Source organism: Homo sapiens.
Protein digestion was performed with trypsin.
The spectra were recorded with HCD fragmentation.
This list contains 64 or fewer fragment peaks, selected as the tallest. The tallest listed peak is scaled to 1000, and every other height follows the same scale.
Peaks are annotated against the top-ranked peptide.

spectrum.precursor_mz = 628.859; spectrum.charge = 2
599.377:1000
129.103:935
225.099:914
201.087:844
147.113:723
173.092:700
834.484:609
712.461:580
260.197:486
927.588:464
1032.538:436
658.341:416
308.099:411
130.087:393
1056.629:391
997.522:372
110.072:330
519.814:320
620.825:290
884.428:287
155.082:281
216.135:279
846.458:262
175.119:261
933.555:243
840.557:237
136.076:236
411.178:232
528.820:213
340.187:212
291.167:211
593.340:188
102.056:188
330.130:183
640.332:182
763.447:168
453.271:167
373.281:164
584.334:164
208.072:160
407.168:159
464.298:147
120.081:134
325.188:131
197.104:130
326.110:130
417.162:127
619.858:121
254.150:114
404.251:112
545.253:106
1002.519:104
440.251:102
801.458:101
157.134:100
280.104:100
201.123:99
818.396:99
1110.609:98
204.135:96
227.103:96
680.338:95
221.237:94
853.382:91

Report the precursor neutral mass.
Neutral mass: 1255.703 Da; formula: (m/z − 1.00728) × 2.

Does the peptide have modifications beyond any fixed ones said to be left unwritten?
No reportable modification.

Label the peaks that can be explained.
147.113 (y1 +K); 260.197 (y2 +L); 373.281 (y3 +I); 599.377 (y5 +PE); 712.461 (y6 +L); 840.557 (y7 +K); 927.588 (y8 +S); 464.298 (y8²⁺); 1056.629 (y9 +E); 528.820 (y9²⁺); 593.340 (y10²⁺ +E); 201.087 (b2 +AE); 330.130 (b3 +E); 417.162 (b4 +S); 545.253 (b5 +K); 658.341 (b6 +L); 997.522 (b9 +PEI); 1110.609 (b10 +L); 129.103 (y1-H2O); 130.087 (y1-NH3); 519.814 (y9-H2O²⁺); 584.334 (y10-H2O²⁺); 640.332 (b6-H2O); 173.092 (a2); 619.858 (parent-H2O²⁺); 216.135 (internal SK); 227.103 (internal PE); 340.187 (internal LPE); 453.271 (internal LPEI); 102.056 (E immonium)

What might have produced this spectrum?
1. AEESKLPEILK - 99%

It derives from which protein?
Prolyl 3-hydroxylase OGFOD1 (OGFOD1, Q8N543), residues 332 to 342.

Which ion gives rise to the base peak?
m/z 599.377 is identified as y5, representing the last 5 residues (PEILK), charge 1+.